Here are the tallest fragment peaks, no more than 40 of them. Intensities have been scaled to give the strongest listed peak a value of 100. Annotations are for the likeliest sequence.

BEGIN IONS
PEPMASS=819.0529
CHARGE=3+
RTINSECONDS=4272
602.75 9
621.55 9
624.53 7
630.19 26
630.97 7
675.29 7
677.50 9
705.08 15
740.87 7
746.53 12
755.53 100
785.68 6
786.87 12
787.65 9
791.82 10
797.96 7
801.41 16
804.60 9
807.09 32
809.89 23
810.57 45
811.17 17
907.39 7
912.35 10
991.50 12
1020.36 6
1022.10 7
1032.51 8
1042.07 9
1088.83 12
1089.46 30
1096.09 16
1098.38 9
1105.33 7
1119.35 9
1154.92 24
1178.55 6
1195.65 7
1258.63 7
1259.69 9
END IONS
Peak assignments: 991.50: y9, 1105.33: y20(2+), 907.39: b8, 1020.36: b9, 1119.35: b10, 675.29: b12(2+), 1042.07: b19(2+), 1098.38: b20(2+), 1096.09: y20-H2O(2+), 1089.46: b20-H2O(2+) or y10-NH3, 1154.92: y21(2+) or b21(2+)
Suggested sequence: M[Oxidation]VAEDPTFIVETDEDSGETILK
Assignment confidence: 90%
Modified residues: oxidation on M1 | Monoisotopic mass: 2454.1360 Da | Precursor mass error: +0.4 ppm | Matched intensity: 23% | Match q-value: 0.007 | Neutral mass: 2454.137 Da | Stretches of unproven order: M1-V2, A3-F8, E11-T12, E14-T19, L21-K22

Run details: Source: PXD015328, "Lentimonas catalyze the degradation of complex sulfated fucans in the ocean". Sample conditions: organism: Lentimonas sp; material: cells; extract: soluble proteins, in-gel tryptic digest. The digest was prepared with trypsin. Run on LTQ Orbitrap, fragmented with CID. Fragment masses are of low resolution, good to about 0.5 m/z.